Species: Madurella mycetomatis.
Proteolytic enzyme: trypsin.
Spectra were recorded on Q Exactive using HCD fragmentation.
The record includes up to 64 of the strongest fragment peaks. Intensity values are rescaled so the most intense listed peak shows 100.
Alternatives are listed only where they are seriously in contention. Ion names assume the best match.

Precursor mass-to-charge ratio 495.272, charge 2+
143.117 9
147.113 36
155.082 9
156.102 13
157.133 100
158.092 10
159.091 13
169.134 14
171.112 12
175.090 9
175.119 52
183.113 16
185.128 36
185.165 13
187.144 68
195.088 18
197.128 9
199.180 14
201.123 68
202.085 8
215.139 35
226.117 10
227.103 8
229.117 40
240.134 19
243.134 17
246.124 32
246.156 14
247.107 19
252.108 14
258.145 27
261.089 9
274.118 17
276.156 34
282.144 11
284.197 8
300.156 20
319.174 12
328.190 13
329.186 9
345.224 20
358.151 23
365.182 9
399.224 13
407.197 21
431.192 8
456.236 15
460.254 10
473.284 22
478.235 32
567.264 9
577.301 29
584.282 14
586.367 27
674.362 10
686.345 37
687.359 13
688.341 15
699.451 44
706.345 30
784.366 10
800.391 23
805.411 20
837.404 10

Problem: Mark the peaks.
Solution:
- y1+, 147.113
- a2+, 157.133
- b2+, 185.128
- y2-H2O+, 258.145
- y2+, 276.156
- internal EVA-H2O, 282.144
- b3+, 284.197
- internal EVA, 300.156
- internal VEV, 328.190
- internal VEVA, 399.224
- y3+, 407.197
- y4+, 478.235
- y5+, 577.301
- y6-H2O+, 688.341
- y6+, 706.345
- y7+, 805.411

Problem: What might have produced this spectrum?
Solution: ALVEVAMEK
ID confidence: confident, 99%
Likely co-fragmented peptide: QYIIQVAR, charge 2, m/z 495.79; its peaks: y1+ 175.119, y2+ 246.156, y3+ 345.224, y4+ 473.284, y5+ 586.367, y6+ 699.451